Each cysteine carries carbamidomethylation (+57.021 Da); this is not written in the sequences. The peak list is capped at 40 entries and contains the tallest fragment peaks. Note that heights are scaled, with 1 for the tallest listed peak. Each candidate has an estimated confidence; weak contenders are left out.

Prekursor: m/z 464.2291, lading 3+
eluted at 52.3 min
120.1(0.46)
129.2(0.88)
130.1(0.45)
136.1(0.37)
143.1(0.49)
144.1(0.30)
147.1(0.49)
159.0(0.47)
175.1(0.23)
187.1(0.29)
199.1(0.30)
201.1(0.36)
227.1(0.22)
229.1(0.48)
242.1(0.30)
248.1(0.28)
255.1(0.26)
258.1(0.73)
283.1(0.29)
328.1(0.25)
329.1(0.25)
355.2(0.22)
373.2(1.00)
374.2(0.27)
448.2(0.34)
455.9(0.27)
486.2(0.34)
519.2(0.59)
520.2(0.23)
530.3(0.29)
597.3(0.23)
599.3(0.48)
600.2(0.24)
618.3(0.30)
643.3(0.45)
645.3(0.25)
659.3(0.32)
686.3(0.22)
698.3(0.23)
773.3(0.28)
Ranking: unknown
Precursor neutral mass: 1389.665 Da

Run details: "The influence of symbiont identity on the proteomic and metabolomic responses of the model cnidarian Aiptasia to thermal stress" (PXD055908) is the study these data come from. Species of origin: Exaiptasia diaphana. The study asks how the identity of the dinoflagellate symbiont (native Breviolum minutum versus non-native Symbiodinium microadriaticum or Durusdinium trenchii) shapes the host proteome and metabolome response of the anemone Aiptasia to heat stress. Inoculated anemones were kept at control temperature or ramped to 32 °C, with 5 replicate jars per symbiont and temperature, and the host fraction was analysed. Conditions of this sample: material: host tissue fraction (symbionts removed). Cleavage enzyme: trypsin. Data were collected with HCD fragmentation on Orbitrap Fusion Lumos. MS2 resolution: low (0.5 m/z tolerance).